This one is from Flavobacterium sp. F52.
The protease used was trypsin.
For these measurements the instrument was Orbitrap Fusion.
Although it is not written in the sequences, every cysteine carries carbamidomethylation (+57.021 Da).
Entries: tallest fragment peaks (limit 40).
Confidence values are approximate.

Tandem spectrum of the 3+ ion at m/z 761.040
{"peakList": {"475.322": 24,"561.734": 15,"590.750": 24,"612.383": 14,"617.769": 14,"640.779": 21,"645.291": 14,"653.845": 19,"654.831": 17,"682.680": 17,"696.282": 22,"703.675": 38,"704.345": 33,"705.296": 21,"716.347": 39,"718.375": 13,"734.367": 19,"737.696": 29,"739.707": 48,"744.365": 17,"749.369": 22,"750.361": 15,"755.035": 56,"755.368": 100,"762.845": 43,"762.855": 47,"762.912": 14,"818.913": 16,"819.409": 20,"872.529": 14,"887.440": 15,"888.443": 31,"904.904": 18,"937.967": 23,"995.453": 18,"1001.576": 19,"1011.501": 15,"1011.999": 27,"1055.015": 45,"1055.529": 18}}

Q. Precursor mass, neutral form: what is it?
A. 2280.098 Da, obtained as 3 × (m/z − 1.00728).

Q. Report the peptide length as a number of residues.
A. Length: 20 residues.

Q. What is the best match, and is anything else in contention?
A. ATSFTHAMQM[+15.9949]GTEIFHSLKK, 0.90; else ATSFTHAM[+15.9949]QMGTEIFHSLKK, 0.05
The peaks do not settle the modification site.

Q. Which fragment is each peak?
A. y4 = 475.322, b10^2+ = 561.734, y5 = 612.383, b12^2+ = 640.779, b6 = 645.291, y11^2+ = 653.845, b13-18^2+ = 696.282, y18^3+ = 703.675, b13^2+ = 705.296, parent-64^3+ = 739.707, parent-18^3+ = 755.035, parent-17^3+ = 755.368, y14^2+ = 818.913, y14^2+ 13C = 819.409, y7 = 872.529, y15^2+ = 887.440, y16^2+ = 937.967, b18-17^2+ = 995.453, y8 = 1001.576, y17^2+ = 1011.501, y17^2+ 13C = 1011.999, y18^2+ = 1055.015